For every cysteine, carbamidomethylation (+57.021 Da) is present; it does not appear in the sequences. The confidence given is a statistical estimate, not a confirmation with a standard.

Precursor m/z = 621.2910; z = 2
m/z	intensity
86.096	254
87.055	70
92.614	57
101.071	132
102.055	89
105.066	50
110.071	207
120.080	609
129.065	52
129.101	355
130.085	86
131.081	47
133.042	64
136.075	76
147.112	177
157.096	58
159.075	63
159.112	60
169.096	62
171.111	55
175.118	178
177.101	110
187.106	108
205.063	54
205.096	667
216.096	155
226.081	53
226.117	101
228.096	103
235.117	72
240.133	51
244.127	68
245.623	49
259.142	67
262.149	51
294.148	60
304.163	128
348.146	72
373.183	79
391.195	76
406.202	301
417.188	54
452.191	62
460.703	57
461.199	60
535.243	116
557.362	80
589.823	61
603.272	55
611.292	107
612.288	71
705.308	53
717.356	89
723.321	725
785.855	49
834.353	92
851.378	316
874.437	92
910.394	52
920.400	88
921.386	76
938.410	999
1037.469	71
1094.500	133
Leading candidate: FGVSQTSEGSSR
ID confidence: near certain
Also possible: none in contention
Formula: C50H80N16O21
Cleavages seen: 9 of 11
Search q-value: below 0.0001
From protein: Protein phosphatase 6, regulatory subunit 2a (PPP6R2, A0A671Y9Z8)
Species: Sparus aurata
Order not fixed by the main ion series: T6-S7, G9-S10
Peak annotations: [(101.071, "imm(Q)"), (102.055, "imm(E)"), (120.080, "imm(F)"), (129.101, "int(GV-CO)"), (157.096, "int(GV)"), (159.112, "int(VS-CO)"), (169.096, "int(VS-H2O)"), (175.118, "y1"), (177.101, "a2"), (187.106, "int(VS)"), (205.096, "b2"), (216.096, "int(SQ)"), (226.117, "int(GVS-H2O)"), (244.127, "int(GVS)"), (262.149, "y2"), (304.163, "b3"), (373.183, "b4-H2O"), (391.195, "b4"), (406.202, "y4"), (417.188, "y8-H2O 2+"), (460.703, "y9-H2O 2+"), (461.199, "y9-NH3 2+"), (535.243, "y5"), (603.272, "b6-NH3"), (705.308, "y7-H2O"), (723.321, "y7"), (834.353, "y8-NH3"), (851.378, "y8"), (920.400, "y9-H2O"), (921.386, "y9-NH3"), (938.410, "y9"), (1037.469, "y10"), (1094.500, "y11")]

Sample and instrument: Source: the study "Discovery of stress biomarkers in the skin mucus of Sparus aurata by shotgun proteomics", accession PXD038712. The sample was obtained from Sparus aurata. The sample: material: skin mucus; treatment: hypoxia. The digesting enzyme was trypsin. Acquisition was done on Q Exactive.